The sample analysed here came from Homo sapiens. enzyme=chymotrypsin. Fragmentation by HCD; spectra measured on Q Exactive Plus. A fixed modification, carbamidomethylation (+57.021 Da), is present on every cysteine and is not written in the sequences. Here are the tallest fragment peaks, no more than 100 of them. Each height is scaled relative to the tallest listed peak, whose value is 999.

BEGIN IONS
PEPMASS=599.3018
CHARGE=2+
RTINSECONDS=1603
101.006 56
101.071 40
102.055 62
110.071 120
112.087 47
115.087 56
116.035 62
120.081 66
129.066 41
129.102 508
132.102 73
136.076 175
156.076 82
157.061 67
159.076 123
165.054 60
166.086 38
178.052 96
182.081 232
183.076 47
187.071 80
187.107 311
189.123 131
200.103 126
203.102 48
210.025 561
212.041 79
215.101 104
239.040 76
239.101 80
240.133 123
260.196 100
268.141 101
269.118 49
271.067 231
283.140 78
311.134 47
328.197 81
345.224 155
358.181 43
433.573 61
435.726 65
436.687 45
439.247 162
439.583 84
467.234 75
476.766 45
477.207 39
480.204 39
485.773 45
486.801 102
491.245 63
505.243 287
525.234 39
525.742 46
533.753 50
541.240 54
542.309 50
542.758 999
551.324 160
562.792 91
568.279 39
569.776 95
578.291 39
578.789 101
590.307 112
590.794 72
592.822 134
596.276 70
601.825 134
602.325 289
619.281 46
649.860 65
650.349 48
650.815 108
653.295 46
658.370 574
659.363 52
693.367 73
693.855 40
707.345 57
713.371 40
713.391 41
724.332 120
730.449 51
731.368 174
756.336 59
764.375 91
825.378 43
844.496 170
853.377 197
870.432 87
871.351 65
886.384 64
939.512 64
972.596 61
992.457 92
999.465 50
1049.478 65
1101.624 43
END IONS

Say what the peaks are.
[(132.10, "y1"), (189.12, "y2"), (345.22, "y3"), (602.33, "y6"), (731.37, "y7"), (183.08, "b2"), (311.13, "b4"), (467.23, "b5"), (596.28, "b6"), (653.30, "b7"), (724.33, "b8"), (853.38, "b9"), (505.24, "b10++"), (533.75, "b11++"), (328.20, "y3-NH3"), (870.43, "y8-NH3"), (435.73, "y8-NH3++"), (992.46, "b10-NH3"), (1049.48, "b11-NH3"), (283.14, "a4"), (568.28, "a6"), (825.38, "a9"), (200.10, "internal-AGA"), (101.07, "imm Q"), (102.06, "imm E"), (112.09, "imm R-NH3")]

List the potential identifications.
(-17.03)-QAGAREGAERGL
Est. probability: 99%
Not ruled out: none in contention

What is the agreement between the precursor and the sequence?
The mass error is -0.6 ppm, as the calculated m/z is 599.3022.